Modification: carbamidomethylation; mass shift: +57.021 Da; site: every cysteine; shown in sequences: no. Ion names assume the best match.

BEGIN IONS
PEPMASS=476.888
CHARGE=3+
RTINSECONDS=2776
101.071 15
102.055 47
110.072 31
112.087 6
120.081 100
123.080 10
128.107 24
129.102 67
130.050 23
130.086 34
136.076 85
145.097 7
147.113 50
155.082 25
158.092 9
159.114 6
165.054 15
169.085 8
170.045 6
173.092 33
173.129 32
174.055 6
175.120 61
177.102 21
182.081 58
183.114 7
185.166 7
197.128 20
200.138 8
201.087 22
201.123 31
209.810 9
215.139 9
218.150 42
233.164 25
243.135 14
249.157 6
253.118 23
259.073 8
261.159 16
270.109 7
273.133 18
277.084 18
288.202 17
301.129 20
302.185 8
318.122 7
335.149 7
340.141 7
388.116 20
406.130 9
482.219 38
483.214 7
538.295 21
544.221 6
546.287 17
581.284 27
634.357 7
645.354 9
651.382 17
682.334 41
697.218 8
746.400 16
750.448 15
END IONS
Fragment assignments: y1 +R (175.120), y2 +C (335.149), y3 +F (482.219), y4 +V (581.284), y5 +T (682.334), b2 +IE (243.135), y1-NH3 (158.092), y2-NH3 (318.122), a2 (215.139), int. EEM[Oxidation]-H2O (388.116), int. EEM[Oxidation] (406.130), imm E (102.055), imm R-NH3 (112.087), imm F (120.081)
Sequence: IEEM[Oxidation]EVTVFCR (confidence 99%)
Elemental formula: C60H97N15O21S2 | Matched intensity: 28% | Protein: Uncharacterized protein (PTTT1_LOCUS41998, A0A8J9SC95) | Protein positions: 93-103 | Taxon: Phaeodactylum tricornutum | Measured neutral mass: 1427.642 Da | Order not fixed by the main ion series: I1-E2, E3-V6

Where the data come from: Organism of origin: Phaeodactylum tricornutum. Sample details: strain: Pt1 CCMP2561; material: cells; time: 7 days. Peptides were produced with trypsin as the protease. Instrument: Q Exactive HF, HCD.